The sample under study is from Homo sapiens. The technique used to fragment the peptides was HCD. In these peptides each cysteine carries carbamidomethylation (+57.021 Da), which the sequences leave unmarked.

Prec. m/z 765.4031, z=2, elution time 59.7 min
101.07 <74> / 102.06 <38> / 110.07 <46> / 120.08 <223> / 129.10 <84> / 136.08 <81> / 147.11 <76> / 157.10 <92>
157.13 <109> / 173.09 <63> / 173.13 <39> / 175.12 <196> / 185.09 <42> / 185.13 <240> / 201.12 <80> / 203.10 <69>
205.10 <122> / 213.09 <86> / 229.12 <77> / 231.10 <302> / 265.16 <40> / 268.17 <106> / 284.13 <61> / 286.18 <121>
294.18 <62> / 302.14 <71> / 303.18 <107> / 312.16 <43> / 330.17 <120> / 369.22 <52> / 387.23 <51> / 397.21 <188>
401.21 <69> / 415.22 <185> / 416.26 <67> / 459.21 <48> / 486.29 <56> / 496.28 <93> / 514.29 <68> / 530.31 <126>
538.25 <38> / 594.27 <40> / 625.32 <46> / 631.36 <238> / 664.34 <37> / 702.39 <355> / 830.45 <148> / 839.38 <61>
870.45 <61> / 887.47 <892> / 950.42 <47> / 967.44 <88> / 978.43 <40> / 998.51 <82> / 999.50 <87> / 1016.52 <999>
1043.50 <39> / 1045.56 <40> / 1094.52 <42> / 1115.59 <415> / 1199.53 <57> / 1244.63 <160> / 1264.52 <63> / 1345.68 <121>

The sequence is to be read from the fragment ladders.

The 2+ precursor at m/z 765.4031 corresponds to a neutral mass of 1528.792 Da.

In the y series, reading runs from the C-terminus and begins at water plus a proton (19.018):
y1 175.12: +156.10 = R
y2 303.18: +128.06 = Q
y3 416.26: +113.08 = L/I
y4 530.31: +114.05 = N
y5 631.36: +101.05 = T
y6 702.39: +71.03 = A
y7 830.45: +128.06 = Q
y8 887.47: +57.02 = G
y9 1016.52: +129.05 = E
y10 1115.59: +99.07 = V
y11 1244.63: +129.04 = tentatively E
y12 1345.68: +101.05 = T
Beyond the last y ion, up to the whole peptide (MH+): 184.12 = a gap that fits A + L/I (order open)

b fragments, read from the N-terminus, starting with one proton (1.007):
b2 185.13: +184.12 = a gap that fits A + L/I (order open)
b3 286.18: +101.05 = T
b4 415.22: +129.04 = tentatively E
b5 514.29: +99.07 = V

Partial sequence: (184.12 Da)T(129.04 Da)VEGQATNLQR. Read L as L or I.

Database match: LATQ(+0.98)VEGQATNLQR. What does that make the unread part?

LA weighs 184.121, for the gap of 184.12.
Q(+0.98) weighs 129.043, for the gap of 129.04.
Its calculated mass is 1528.785 Da, and the precursor gives 1528.792.

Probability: 99%
Ion assignments: [(1016.52, "y9+"), (887.47, "y8+"), (1115.59, "y10+"), (702.39, "y6+"), (231.10, "int. TQ(+0.98)"), (185.13, "b2+"), (631.36, "y5+"), (175.12, "y1+"), (397.21, "b4-H2O+"), (415.22, "b4+"), (1244.63, "y11+"), (830.45, "y7+"), (530.31, "y4+"), (286.18, "b3+"), (1345.68, "y12+"), (330.17, "int. TQ(+0.98)V"), (157.13, "a2+"), (303.18, "y2+"), (268.17, "b3-H2O+"), (496.28, "b5-H2O+"), (999.50, "y9-NH3+"), (213.09, "int. TQ(+0.98)-H2O"), (998.51, "y9-H2O+"), (201.12, "int. Q(+0.98)V-CO"), (229.12, "int. Q(+0.98)V"), (101.07, "imm(Q)"), (302.14, "int. ATQ(+0.98)"), (401.21, "int. ATQ(+0.98)V"), (203.10, "int. TQ(+0.98)-CO"), (514.29, "b5+"), (416.26, "y3+"), (173.09, "int. AT"), (870.45, "y8-NH3+"), (284.13, "int. ATQ(+0.98)-H2O"), (486.29, "a5+"), (387.23, "a4+"), (459.21, "int. TQ(+0.98)VE"), (625.32, "b6-H2O+"), (312.16, "int. TQ(+0.98)V-H2O"), (102.06, "imm(E)"), (664.34, "y12-H2O++")]